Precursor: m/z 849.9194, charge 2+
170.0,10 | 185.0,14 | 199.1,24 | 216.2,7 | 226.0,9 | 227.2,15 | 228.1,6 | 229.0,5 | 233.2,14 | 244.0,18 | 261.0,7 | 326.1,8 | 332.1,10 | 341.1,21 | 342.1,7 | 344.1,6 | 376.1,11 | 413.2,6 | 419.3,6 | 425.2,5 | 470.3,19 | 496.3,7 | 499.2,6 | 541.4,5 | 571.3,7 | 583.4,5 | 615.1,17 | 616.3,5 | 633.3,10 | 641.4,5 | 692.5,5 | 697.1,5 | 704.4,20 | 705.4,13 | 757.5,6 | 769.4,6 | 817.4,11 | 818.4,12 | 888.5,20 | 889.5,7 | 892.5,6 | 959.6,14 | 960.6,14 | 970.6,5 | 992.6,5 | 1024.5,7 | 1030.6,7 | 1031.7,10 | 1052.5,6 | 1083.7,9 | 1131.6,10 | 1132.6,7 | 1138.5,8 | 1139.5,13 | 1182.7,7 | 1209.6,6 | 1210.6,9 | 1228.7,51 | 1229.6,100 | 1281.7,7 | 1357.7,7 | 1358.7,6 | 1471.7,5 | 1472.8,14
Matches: {"VITFANQDDYISFR[Label:13C(6)15N(4)]": "30%"}
Ion assignments: 185.0 is y1; 1139.5 is a10; 332.1 is y2; 419.3 is y3; 757.5 is b7-NH3

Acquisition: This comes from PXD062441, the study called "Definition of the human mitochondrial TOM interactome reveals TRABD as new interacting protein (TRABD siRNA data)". In terms of species, the sample is from Homo sapiens. Conditions of this sample: strain: HEK293 Flp-In T-REx; material: whole cell lysate; medium: SILAC DMEM high glucose with 10% dialyzed FBS; time: 72 h after siRNA transfection; silac mix: TRABD siRNA versus non-targeting siRNA. Proteolysis: trypsin. Mass spectrometer Orbitrap Ascend, fragmentation HCD. Fragments were measured at unit resolution, so match them within 0.5 m/z.